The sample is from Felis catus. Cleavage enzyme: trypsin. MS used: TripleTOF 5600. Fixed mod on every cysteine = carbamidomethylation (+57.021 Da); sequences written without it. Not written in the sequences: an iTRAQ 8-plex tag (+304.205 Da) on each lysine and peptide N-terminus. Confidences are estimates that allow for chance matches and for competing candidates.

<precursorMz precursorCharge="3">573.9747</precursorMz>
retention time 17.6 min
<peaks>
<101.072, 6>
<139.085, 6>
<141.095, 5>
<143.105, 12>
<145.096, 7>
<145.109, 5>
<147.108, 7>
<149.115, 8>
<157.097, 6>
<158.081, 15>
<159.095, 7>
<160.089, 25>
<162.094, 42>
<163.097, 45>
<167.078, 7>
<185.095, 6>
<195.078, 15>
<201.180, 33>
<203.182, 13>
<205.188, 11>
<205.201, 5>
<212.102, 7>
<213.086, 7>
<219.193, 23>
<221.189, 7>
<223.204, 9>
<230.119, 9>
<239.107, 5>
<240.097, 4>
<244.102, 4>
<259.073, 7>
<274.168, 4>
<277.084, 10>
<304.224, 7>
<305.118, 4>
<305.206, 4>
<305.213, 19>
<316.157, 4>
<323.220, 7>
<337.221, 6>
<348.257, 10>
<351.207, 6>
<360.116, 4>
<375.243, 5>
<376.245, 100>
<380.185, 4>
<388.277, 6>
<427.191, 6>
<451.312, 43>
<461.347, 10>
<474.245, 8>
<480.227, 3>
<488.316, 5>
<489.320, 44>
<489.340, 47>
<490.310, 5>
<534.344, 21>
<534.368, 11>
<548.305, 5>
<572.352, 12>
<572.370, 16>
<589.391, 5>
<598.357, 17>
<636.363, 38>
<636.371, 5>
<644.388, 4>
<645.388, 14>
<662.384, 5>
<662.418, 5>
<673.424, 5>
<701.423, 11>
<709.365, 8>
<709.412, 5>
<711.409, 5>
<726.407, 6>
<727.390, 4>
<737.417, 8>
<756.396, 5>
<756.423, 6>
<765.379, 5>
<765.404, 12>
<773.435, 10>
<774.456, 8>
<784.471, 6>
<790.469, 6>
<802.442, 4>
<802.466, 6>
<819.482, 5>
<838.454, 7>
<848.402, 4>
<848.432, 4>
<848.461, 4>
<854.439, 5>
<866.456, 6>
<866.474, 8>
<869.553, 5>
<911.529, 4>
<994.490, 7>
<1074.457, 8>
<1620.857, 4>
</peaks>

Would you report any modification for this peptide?
Yes, the peptide bears oxidation on M3 and oxidation on M8.

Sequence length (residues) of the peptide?
Peptide length = 9 residues.

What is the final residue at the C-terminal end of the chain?
It is lysine (K).

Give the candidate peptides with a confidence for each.
ALM(+15.99)ETQQM(+15.99)K
Reliability: near certain, 99%

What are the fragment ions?
451.312	y1
598.357	y2
726.407	y3
376.245	b1
489.340	b2
636.371	b3
765.404	b4
866.456	b5
790.469	y4-64
572.370	b3-64
848.461	b5-18
348.257	a1
461.347	a2
737.417	a4
838.454	a5
101.072	imm. Q
305.213	whole tag

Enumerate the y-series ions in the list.
y1, y2 and y3.

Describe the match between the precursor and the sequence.
The theoretical m/z is 573.9792, which gives an error of -7.8 ppm.